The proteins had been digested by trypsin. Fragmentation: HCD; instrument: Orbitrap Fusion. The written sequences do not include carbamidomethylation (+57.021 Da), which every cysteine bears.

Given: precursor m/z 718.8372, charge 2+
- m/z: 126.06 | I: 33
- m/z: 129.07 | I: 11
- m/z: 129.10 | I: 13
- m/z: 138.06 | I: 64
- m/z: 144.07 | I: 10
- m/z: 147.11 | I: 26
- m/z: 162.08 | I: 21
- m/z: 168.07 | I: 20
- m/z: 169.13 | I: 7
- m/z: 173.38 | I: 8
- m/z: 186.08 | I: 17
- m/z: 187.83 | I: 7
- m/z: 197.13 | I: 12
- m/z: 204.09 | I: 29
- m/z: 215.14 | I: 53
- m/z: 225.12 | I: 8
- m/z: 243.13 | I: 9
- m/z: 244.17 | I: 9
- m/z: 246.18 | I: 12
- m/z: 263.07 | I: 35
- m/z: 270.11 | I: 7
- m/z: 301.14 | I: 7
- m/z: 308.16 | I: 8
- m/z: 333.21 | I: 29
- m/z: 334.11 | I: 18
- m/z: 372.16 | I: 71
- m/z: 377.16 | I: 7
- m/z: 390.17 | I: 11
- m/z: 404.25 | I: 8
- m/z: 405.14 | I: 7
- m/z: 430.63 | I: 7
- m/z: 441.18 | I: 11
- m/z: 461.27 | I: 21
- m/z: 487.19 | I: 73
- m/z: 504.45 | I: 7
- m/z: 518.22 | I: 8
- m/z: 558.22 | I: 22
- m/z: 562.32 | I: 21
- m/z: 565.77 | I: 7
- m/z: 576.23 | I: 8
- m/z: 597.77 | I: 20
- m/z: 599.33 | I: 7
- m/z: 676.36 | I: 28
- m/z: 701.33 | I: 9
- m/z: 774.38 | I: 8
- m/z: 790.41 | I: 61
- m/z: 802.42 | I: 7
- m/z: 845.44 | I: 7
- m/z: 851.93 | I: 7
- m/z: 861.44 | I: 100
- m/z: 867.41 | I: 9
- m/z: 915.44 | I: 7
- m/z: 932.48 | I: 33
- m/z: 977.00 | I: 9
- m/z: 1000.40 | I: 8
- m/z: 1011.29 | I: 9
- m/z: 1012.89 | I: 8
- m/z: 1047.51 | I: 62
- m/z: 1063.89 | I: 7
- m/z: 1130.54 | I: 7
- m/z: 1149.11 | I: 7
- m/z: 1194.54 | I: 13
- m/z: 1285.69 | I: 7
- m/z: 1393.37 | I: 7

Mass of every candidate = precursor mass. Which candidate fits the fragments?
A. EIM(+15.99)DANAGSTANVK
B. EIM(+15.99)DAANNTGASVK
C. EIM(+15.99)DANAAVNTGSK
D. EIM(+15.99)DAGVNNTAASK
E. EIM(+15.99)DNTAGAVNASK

The answer is EIM(+15.99)DAANNTGASVK, option B. b and y ions that find a matching peak: 11 for A, 16 for B, 10 for C, 9 for D and 7 for E.

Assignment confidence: 99%
Annotated peaks: {"129.07": "internal GA", "129.10": "y1-H2O", "147.11": "y1", "215.14": "a2", "225.12": "b2-H2O", "243.13": "b2", "246.18": "y2", "263.07": "internal M(+15.99)D", "333.21": "y3", "334.11": "internal M(+15.99)DA", "372.16": "b3-H2O", "390.17": "b3", "404.25": "y4", "405.14": "internal M(+15.99)DAA", "461.27": "y5", "487.19": "b4-H2O", "558.22": "b5-H2O", "562.32": "y6", "565.77": "y12-CH4SO^2", "576.23": "b5", "597.77": "y12^2", "676.36": "y7", "790.41": "y8", "861.44": "y9", "932.48": "y10", "1047.51": "y11", "1130.54": "y12-CH4SO", "1194.54": "y12"}